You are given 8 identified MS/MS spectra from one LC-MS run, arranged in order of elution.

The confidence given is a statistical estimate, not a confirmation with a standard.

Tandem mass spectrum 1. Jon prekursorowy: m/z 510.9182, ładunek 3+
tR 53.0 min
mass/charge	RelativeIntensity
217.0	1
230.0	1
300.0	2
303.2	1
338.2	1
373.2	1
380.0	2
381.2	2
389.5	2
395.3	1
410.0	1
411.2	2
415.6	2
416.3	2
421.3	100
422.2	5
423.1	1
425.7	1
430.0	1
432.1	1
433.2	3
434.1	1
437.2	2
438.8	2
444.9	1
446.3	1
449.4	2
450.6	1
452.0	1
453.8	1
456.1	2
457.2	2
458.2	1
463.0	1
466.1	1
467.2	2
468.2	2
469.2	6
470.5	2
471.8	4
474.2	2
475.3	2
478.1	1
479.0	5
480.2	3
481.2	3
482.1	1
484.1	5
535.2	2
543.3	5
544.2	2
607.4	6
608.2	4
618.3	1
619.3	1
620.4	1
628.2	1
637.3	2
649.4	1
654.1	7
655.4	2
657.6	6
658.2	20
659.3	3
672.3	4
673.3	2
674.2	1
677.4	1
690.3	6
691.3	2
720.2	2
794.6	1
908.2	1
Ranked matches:
- DTTQEDPREVAAAK | very high, 99%
Theoretical neutral mass: 1529.7322 Da; Bonds covered: 5 of 13; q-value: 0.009; Observed mass: 1529.733 Da; Order not shown by the fragments: D1-T2, P7-K14
What each peak is:
  421.3 y8++
  479.0 y9++
  543.3 y10++
  607.4 y11++
  658.2 y12++
  672.3 b6-H2O
  673.3 b6-H2O isotope
  690.3 b6
  691.3 b6 isotope

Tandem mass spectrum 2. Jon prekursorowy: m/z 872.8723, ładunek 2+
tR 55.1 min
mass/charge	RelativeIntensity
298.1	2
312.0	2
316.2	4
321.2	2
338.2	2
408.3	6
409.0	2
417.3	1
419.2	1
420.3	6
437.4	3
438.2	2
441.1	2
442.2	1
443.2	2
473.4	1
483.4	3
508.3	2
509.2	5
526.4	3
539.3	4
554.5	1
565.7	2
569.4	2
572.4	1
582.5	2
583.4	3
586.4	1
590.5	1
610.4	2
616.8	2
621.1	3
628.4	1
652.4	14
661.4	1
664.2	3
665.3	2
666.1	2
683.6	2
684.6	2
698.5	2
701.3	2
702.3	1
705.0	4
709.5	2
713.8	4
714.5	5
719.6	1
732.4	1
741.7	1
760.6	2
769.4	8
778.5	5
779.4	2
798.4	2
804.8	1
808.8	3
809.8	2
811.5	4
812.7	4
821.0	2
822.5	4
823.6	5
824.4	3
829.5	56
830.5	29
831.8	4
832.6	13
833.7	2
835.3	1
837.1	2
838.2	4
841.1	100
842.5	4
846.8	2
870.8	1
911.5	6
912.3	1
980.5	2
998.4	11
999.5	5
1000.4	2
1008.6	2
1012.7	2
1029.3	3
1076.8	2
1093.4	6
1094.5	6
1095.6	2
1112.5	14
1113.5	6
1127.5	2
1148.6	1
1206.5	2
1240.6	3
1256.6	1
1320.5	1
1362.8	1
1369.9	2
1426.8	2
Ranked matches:
- [Acetyl]-M[Oxidation]EGEKNSSGDLMSSSK | very high, 99%
Theoretical neutral mass: 1743.7291 Da; Bonds covered: 8 of 15; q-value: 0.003; Observed mass: 1743.730 Da; Order not shown by the fragments: E2-E4, S8-D10, S13-K16
What each peak is:
  408.3 y4
  539.3 y5
  652.4 y6
  769.4 y15-H2O++
  778.5 y15++
  911.5 y9
  912.3 y9 isotope
  980.5 y10-H2O
  998.4 y10
  999.5 y10 isotope
  1093.4 b10
  1112.5 y11
  1113.5 y11 isotope
  1240.6 y12

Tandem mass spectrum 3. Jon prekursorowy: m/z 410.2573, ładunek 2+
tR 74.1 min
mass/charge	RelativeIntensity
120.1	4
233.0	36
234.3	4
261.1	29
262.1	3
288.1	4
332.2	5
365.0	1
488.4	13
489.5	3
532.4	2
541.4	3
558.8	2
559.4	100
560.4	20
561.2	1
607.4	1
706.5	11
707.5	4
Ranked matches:
- IFASLIR | very high, 98%
Theoretical neutral mass: 818.5014 Da; Bonds covered: 4 of 6; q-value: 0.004; Observed mass: 818.500 Da; Order not shown by the fragments: S4-L5, I6-R7
What each peak is:
  120.1 F immonium
  233.0 a2
  261.1 b2
  288.1 y2
  332.2 b3
  488.4 y4
  489.5 y4 isotope
  532.4 b5
  541.4 y5-H2O
  559.4 y5
  560.4 y5 isotope
  706.5 y6
  707.5 y6 isotope

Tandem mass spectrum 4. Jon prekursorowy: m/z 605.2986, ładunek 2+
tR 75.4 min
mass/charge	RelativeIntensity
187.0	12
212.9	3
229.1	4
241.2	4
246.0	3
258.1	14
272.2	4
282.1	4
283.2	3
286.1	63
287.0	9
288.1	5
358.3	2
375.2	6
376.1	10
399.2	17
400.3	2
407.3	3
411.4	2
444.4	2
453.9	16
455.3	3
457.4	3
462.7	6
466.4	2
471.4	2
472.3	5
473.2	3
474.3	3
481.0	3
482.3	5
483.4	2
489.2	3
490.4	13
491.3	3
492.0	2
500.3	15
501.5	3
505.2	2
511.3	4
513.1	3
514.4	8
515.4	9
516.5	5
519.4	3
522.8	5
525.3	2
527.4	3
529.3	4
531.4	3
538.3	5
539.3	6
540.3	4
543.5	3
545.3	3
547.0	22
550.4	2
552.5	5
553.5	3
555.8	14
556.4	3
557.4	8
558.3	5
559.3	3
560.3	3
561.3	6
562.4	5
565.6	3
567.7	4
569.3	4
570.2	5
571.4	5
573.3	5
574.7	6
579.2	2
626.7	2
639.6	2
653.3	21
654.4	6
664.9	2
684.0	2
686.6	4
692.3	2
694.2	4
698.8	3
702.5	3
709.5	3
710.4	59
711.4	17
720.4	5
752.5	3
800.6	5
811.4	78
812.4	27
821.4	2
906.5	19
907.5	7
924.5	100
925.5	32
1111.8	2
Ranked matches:
- VWLTGYDEAR | very high, 99%
Theoretical neutral mass: 1208.5826 Da; Bonds covered: 7 of 9; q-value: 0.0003; Observed mass: 1208.583 Da; Order not shown by the fragments: E8-R10
What each peak is:
  258.1 a2
  286.1 b2
  375.2 y3
  399.2 b3
  400.3 b3 isotope
  453.9 y8-H2O++
  482.3 b4-H2O
  483.4 b4-H2O isotope
  490.4 y4
  491.3 y4 isotope
  500.3 b4
  501.5 b4 isotope
  539.3 b5-H2O
  547.0 y9-H2O++
  555.8 y9++
  557.4 b5
  653.3 y5
  654.4 y5 isotope
  702.5 b6-H2O
  710.4 y6
  711.4 y6 isotope
  720.4 b6
  811.4 y7
  812.4 y7 isotope
  906.5 y8-H2O
  924.5 y8
  925.5 y8 isotope

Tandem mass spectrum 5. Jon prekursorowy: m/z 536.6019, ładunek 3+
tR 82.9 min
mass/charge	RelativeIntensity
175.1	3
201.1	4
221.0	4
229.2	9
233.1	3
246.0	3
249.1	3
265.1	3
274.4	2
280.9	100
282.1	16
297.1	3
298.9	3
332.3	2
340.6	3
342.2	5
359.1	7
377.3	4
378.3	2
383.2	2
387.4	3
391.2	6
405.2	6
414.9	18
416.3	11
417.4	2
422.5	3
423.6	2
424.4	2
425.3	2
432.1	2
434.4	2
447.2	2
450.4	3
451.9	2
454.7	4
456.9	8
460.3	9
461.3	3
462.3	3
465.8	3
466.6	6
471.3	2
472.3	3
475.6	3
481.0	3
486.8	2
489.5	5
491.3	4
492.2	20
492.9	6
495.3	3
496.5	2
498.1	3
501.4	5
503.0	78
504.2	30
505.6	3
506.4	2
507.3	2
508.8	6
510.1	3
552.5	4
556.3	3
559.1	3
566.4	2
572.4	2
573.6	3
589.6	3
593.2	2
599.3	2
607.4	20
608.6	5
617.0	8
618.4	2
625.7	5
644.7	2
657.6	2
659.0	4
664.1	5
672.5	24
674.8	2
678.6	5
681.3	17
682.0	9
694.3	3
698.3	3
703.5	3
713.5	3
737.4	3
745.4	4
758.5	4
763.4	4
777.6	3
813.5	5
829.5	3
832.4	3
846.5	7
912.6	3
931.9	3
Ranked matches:
- VEEEGDVATAFTLAR | very high, 99%
Theoretical neutral mass: 1606.7839 Da; Bonds covered: 6 of 14; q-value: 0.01; Observed mass: 1606.784 Da; Order not shown by the fragments: V1-E2, E3-A8, T9-A10, T12-L13
What each peak is:
  175.1 y1
  229.2 b2
  456.9 b9-H2O++
  460.3 y4
  461.3 y4 isotope
  492.2 b10-H2O++
  607.4 y5
  682.0 b13++
  829.5 b8

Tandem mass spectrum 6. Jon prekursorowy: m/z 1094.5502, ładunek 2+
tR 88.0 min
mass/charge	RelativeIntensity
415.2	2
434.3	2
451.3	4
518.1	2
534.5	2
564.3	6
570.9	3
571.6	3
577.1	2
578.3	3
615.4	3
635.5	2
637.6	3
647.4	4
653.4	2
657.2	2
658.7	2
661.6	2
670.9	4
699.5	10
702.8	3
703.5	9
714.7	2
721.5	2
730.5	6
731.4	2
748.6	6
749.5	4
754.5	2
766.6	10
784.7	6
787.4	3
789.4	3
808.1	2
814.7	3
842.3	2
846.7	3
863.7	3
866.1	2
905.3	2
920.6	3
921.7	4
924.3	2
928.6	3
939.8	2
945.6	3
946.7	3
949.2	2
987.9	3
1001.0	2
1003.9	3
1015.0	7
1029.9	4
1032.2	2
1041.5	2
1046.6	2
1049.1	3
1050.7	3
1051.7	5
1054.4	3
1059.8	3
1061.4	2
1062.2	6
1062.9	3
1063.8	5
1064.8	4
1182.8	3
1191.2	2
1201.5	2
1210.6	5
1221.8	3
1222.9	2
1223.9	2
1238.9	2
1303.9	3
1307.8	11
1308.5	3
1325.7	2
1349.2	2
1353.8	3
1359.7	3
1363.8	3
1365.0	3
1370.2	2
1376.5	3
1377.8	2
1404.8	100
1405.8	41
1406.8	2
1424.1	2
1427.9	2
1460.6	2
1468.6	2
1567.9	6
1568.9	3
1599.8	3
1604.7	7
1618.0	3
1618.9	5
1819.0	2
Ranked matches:
- AFLTTSYPPPVEADGAPDALR | very high, 99%
Theoretical neutral mass: 2187.0848 Da; Bonds covered: 7 of 20; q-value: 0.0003; Observed mass: 2187.086 Da; Order not shown by the fragments: A1-T5, P9-E12, A13-D14, G15-A16, P17-R21
What each peak is:
  534.5 b5
  699.5 y7
  766.6 b7-H2O
  1303.9 b12
  1307.8 y13
  1404.8 y14
  1405.8 y14 isotope
  1567.9 y15
  1568.9 y15 isotope
  1599.8 b16-H2O
  1618.0 b16

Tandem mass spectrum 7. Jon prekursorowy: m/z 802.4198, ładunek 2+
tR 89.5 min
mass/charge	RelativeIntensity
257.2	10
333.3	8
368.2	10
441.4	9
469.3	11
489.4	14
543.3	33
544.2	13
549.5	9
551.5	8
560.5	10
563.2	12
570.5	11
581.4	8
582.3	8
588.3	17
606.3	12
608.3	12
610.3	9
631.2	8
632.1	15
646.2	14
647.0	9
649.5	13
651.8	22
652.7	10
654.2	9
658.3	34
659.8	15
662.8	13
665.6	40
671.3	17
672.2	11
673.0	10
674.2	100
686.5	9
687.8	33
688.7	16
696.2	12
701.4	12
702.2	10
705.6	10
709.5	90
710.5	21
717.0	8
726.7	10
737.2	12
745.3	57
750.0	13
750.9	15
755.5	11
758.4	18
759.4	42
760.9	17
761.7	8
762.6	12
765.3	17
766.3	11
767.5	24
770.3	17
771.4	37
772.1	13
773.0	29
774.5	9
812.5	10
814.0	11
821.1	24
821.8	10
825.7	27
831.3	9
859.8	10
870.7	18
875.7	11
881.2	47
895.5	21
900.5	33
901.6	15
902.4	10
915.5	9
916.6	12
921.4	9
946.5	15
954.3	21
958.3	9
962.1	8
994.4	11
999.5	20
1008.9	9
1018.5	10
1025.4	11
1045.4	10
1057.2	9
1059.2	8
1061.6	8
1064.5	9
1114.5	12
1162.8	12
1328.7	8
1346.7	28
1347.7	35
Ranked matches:
- VLNYDVELDPLGTR | high, 90%
Theoretical neutral mass: 1602.8253 Da; Bonds covered: 8 of 13; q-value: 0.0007; Observed mass: 1602.825 Da; Order not shown by the fragments: V1-Y4, P10-L11, T13-R14
What each peak is:
  333.3 y3
  543.3 y5
  544.2 y5 isotope
  588.3 b5-NH3
  658.3 y6
  771.4 y7
  900.5 y8
  901.6 y8 isotope
  946.5 b8
  999.5 y9
  1114.5 y10
  1328.7 b12

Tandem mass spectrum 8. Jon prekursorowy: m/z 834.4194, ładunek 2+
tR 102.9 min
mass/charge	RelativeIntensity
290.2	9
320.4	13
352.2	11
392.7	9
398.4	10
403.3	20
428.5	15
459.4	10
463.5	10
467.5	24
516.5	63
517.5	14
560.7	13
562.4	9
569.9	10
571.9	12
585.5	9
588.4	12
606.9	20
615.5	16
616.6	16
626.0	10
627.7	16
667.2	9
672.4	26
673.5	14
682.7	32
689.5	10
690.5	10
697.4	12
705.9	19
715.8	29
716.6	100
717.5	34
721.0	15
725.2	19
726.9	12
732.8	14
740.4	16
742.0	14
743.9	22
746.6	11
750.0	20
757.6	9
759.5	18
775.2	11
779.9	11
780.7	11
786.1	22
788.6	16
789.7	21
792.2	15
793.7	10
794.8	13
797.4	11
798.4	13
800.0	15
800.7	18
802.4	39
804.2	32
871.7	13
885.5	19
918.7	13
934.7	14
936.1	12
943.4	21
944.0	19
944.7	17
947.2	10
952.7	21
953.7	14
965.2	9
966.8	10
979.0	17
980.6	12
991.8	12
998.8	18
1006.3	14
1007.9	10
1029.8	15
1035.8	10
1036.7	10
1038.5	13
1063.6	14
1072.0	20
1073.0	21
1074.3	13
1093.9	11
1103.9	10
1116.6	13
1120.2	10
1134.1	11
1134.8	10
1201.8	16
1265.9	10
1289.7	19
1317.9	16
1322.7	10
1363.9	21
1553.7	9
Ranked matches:
- FGFDEENITVLLDR | very high, 99%
Theoretical neutral mass: 1666.8203 Da; Bonds covered: 7 of 13; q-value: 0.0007; Observed mass: 1666.824 Da; Order not shown by the fragments: F1-F3, E5-I8, D13-R14
What each peak is:
  290.2 y2
  352.2 b3
  403.3 y3
  467.5 b4
  516.5 y4
  517.5 y4 isotope
  615.5 y5
  697.4 a6
  716.6 y6
  717.5 y6 isotope
  952.7 b8
  953.7 b8 isotope
  1201.8 y10
  1265.9 b11

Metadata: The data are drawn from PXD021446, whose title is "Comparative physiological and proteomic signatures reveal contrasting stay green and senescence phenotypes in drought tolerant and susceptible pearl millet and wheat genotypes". Species in the dataset: Triticum aestivum and [Pennisetum] glaucum subsp. monodii. Digestion enzyme: trypsin. The spectra come from LTQ Orbitrap Elite, and fragmentation was by CID. Fragments were measured at unit resolution, so match them within 0.5 m/z.